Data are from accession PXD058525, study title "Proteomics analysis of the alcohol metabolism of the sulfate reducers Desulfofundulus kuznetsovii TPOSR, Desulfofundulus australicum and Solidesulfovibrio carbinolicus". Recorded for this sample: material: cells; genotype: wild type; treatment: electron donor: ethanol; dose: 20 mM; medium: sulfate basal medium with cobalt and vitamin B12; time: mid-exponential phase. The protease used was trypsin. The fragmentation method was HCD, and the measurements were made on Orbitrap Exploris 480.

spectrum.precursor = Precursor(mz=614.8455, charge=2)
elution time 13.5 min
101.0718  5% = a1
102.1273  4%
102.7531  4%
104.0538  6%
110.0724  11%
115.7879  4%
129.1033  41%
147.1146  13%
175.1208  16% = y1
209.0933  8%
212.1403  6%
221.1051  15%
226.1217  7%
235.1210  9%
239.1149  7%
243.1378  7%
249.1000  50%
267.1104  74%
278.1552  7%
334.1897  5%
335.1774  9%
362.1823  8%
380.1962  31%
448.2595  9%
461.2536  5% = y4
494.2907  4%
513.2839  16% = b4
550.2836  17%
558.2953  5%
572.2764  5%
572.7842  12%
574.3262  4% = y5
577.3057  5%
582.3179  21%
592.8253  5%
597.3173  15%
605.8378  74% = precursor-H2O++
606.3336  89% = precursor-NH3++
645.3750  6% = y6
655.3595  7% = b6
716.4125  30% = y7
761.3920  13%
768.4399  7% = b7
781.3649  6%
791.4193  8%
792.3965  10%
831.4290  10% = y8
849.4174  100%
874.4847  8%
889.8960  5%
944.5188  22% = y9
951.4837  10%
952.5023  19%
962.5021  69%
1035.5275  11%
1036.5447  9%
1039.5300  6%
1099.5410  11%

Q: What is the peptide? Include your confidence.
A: QRLDAALTQGR
Match probability: 99%
Further peaks fit a co-eluting peptide: EHIGGGTELGMK/2 at m/z 614.81, with y1 147.1146, b2 267.1104, y2 278.1552, y3 335.1774, b3 380.1962, y5 577.3057, y8 792.3965, y9 849.4174, y10 962.5021